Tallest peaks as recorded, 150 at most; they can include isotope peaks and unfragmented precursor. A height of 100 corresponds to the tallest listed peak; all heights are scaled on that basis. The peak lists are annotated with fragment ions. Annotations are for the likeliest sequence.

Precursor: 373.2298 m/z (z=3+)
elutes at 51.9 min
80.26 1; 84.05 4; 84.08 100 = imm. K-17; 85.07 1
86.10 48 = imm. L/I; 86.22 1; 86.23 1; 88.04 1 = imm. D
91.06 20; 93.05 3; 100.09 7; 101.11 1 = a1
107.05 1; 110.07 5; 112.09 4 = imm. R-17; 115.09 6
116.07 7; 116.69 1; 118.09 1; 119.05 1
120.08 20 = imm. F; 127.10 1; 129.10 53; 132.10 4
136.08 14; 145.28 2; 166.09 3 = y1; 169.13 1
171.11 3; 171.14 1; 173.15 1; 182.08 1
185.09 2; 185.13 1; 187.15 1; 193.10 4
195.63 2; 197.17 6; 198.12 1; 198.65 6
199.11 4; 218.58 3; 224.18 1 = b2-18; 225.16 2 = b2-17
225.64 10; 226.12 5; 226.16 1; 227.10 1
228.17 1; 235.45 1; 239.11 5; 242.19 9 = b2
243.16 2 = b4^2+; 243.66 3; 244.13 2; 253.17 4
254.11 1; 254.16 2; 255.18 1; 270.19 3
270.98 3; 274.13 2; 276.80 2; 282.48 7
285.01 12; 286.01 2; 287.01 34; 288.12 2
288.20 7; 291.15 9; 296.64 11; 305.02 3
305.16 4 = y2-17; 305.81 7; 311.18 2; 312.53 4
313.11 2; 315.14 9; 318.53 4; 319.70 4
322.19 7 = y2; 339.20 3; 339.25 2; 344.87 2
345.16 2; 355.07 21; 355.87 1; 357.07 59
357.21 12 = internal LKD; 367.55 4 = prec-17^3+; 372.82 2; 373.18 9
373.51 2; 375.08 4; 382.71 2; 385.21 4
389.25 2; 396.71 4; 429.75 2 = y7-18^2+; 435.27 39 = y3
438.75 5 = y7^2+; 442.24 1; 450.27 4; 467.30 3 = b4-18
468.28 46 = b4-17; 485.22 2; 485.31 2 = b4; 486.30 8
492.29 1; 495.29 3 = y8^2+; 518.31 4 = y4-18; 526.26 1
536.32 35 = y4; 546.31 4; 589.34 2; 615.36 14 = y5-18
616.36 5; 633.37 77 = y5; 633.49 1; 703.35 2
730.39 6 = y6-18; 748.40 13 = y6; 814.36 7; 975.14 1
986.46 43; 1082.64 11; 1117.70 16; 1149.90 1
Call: KLKDPTLRF - 99%
Modified residues: none; Formula: C52H88N14O13; Calculated monoisotopic mass: 1116.6655 Da; Precursor error: +1.8 ppm; Matched intensity: 45%; Bonds covered: 8 of 8; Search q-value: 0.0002; Taxon: Homo sapiens; Precursor neutral mass: 1116.668 Da

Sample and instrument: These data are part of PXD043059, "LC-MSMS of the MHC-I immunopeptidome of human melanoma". The biological material was derived from Homo sapiens. Sample details: extract: MHC class I immunoprecipitated peptides. The analysis was done without digesting the sample with a protease. Acquisition was done on orbitrap.